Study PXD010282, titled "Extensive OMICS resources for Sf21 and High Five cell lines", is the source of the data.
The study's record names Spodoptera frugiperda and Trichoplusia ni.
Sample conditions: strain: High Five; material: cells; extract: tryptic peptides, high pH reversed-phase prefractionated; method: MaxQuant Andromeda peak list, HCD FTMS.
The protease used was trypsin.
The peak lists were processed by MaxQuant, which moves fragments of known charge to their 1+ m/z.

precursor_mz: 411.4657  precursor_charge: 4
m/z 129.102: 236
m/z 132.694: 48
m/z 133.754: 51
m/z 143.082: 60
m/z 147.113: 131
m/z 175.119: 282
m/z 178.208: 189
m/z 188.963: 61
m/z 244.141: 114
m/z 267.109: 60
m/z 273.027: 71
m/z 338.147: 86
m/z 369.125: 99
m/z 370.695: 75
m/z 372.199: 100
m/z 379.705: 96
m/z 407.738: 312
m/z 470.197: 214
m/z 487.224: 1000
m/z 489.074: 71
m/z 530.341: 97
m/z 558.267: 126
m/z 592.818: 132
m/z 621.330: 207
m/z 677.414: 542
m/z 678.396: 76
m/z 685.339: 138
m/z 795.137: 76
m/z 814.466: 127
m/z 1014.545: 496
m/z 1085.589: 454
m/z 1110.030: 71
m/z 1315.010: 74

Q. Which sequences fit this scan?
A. RSQDAAAEHFLNKR (confidence 99%)

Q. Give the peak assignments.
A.
mz,ion
143.082,internal AA
175.119,y1
244.141,b2
267.109,internal EH
338.147,internal AEH
372.199,b3
407.738,y6++
470.197,b4-NH3
487.224,b4
530.341,y4
558.267,b5
677.414,y5
814.466,y6
1014.545,y8
1085.589,y9

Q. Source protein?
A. Atlastin-like isoform X1 (LOC113501762, A0A7E5WDP5, Trichoplusia ni), residues 542 to 555.